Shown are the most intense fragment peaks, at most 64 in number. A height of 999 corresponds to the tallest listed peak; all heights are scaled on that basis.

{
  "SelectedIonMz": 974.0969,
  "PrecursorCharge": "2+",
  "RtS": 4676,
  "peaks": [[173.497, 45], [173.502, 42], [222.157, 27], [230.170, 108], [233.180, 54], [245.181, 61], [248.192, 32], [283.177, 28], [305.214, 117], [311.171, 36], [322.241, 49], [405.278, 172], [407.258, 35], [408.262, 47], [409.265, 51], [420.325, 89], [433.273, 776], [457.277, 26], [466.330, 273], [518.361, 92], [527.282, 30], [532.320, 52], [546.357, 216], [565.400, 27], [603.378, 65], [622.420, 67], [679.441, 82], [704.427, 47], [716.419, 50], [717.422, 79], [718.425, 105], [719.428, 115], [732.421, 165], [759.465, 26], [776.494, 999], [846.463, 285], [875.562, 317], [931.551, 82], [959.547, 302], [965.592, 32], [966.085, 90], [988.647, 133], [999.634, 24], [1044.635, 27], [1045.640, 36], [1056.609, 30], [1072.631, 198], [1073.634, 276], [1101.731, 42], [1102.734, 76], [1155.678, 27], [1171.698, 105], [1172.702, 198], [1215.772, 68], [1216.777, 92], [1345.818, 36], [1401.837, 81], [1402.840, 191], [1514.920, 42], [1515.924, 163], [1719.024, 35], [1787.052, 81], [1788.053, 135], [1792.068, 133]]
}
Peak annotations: y3 +LDK(+304.21) (679.441), y4 +P (776.494), y5 +V (875.562), y6 +L (988.647), y7 +L (1101.731), y8 +N (1215.772), b4 (732.421), b5 +N (846.463), b6 +L (959.547), b7 +L (1072.631), b8 +V (1171.698), y4-NH3 (759.465), precursor-NH3 2+ (965.592), cleaved tag (305.214), y8 isotope (1216.777)
Best match: (+304.21)-GRDVNLLVPLDK(+304.21)
Conf.: 0.85
Alternative assignments: (+304.21)-QIGENLIVPGGIK(+304.21) at M+1, 0.10
Another sequence also explains some of the peaks.
PTMs: a TMTpro tag on the N-terminus and a TMTpro tag on K12
Monoisotopic mass: 1946.1810 Da
Matched intensity: 39%
Bonds covered: 6 of 11
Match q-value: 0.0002
Protein: Fibronectin type-III domain-containing protein (LOC120099144, A0ABK0M2A7)
Position in protein: 348-359
Measured neutral mass: 1946.179 Da

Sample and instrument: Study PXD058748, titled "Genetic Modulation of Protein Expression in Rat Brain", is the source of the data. Taxon: Rattus norvegicus. Experimental condition: material: whole brain. Peptides were produced with trypsin as the protease. Acquisition details: instrument Orbitrap Fusion, fragmentation HCD.